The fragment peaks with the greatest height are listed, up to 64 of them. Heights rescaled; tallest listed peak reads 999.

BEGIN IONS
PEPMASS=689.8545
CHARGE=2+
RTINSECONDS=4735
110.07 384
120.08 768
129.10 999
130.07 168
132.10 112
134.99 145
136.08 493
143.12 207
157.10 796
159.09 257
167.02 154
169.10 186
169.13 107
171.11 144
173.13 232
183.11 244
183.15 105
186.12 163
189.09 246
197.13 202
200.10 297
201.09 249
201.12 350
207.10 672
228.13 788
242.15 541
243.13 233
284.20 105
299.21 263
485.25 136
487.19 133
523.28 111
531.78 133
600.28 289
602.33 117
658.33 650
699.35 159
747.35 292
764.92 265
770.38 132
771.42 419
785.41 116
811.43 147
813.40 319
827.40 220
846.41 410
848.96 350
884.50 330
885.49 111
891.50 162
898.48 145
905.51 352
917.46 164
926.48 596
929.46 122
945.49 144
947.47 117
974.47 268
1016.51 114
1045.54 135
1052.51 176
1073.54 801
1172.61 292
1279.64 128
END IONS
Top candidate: VGAVDFSHLFVTS
Match confidence: 0.99
Other contenders: nothing close
Mods: none
Elemental formula: C64H95N15O19
Monoisotopic mass: 1377.6929 Da
Bonds covered: 8 of 12
Source protein: Cytoplasmic dynein 1 intermediate chain 2 (DYNC1I2, Q13409)
Location: 488-500
Organism: Homo sapiens
Annotated peaks: 110.07 [Imm-H]; 120.08 [Imm-F]; 129.10 [a2]; 157.10 [b2]; 189.09 [y2-H2O]; 207.10 [y2]; 228.13 [b3]; 485.25 [internal FSHL]; 487.19 [internal DFSH]; 813.40 [b8]; 898.48 [a9]; 926.48 [b9]; 1052.51 [y9]; 1073.54 [b10]; 1172.61 [b11]; 1279.64 [y12]

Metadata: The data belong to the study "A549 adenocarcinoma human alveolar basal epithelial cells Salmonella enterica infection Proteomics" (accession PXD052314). Species in the dataset: Escherichia coli and Homo sapiens. The sample: strain: A549; material: cells. The peptides were measured without protease digestion. Instrument: Orbitrap Exploris 480, HCD.